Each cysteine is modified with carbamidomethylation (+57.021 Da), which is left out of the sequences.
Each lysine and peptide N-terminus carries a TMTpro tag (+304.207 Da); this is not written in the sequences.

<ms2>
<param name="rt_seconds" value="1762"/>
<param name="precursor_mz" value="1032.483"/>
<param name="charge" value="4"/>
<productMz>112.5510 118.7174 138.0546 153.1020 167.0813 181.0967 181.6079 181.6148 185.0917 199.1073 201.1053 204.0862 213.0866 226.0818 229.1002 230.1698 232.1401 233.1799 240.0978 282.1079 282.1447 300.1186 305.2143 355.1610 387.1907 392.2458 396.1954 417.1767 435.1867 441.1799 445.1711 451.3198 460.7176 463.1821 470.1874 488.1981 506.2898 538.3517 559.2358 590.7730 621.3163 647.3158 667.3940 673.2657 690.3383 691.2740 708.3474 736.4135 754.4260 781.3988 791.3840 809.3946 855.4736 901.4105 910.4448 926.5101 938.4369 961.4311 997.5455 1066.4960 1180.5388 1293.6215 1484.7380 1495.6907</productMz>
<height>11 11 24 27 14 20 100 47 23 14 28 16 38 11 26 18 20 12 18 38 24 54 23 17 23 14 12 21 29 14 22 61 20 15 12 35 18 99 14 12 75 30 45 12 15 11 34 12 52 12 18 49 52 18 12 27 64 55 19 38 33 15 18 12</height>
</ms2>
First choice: SNDSTEQNLSDGTPMPDSYPTTPSSTDAATSESK
Estimated confidence: 0.99
Mods: only the fixed ones
Molecular formula: C157[13C]14H270N40[15N]4O71S
Matched intensity: 65%
Backbone bonds with an ion: 18 of 33
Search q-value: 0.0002
Marked peaks:
int PS-H2O	167.0813
int TP-H2O	181.0967
int PS	185.0917
int TP	199.1073
int PM-CO	201.1053
int PD	213.0866
int PM	229.1002
int PDS-H2O	282.1079
int PDS	300.1186
cleaved tag	305.2143
b1	392.2458
int PMPD	441.1799
y1	451.3198
int PDSY	463.1821
int PSSTD	488.1981
b2	506.2898
y2	538.3517
int PSSTDA	559.2358
b3	621.3163
y3	667.3940
b4-H2O	690.3383
int PMPDSY	691.2740
b4	708.3474
y4-H2O	736.4135
y4	754.4260
a5	781.3988
b5-H2O	791.3840
b5	809.3946
y5	855.4736
a6	910.4448
y6	926.5101
b6	938.4369
y7	997.5455
b7	1066.4960
b8	1180.5388
b9	1293.6215
y12	1484.7380
b11	1495.6907

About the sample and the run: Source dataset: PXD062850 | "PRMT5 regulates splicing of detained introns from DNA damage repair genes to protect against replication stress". Species sampled: Homo sapiens. Urea lysis, reduction and alkylation, chloroform-methanol precipitation, LysC/trypsin digestion, TMT labelling, basic pH reversed-phase fractionation (96 concatenated to 24, 12 analysed), LC-MS/MS on Orbitrap Eclipse. Experimental condition: material: Merkel cell carcinoma cells. Protein cleavage by trypsin. Data were collected with HCD fragmentation on Orbitrap Eclipse.